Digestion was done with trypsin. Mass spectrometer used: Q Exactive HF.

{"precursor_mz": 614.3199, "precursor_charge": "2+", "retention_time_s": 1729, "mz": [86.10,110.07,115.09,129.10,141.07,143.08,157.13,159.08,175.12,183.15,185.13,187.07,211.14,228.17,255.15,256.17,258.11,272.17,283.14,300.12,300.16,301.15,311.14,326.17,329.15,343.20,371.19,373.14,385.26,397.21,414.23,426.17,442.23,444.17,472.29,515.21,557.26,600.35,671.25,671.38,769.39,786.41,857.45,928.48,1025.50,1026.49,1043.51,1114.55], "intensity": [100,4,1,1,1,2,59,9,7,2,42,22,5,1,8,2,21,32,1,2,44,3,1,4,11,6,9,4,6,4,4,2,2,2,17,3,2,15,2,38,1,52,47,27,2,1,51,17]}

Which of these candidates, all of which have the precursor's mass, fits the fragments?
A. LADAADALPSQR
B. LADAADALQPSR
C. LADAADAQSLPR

Option C.

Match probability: 0.99
Annotation: 86.10 (imm L/I) | 115.09 (internal-AA-CO) | 143.08 (internal-AA) | 157.13 (a2) | 159.08 (internal-AD-CO) | 175.12 (y1) | 183.15 (internal-LP-CO) | 185.13 (b2) | 187.07 (internal-AD) | 211.14 (internal-LP) | 255.15 (y2-NH3) | 258.11 (internal-ADA) | 272.17 (y2) | 300.16 (b3) | 329.15 (internal-ADAA) | 343.20 (a4) | 371.19 (b4) | 373.14 (internal-DAAD) | 385.26 (y3) | 414.23 (a5) | 442.23 (b5) | 472.29 (y4) | 557.26 (b6) | 600.35 (y5) | 671.38 (y6) | 786.41 (y7) | 857.45 (y8) | 928.48 (y9) | 1025.50 (y10-H2O) | 1026.49 (y10-NH3) | 1043.51 (y10) | 1114.55 (y11)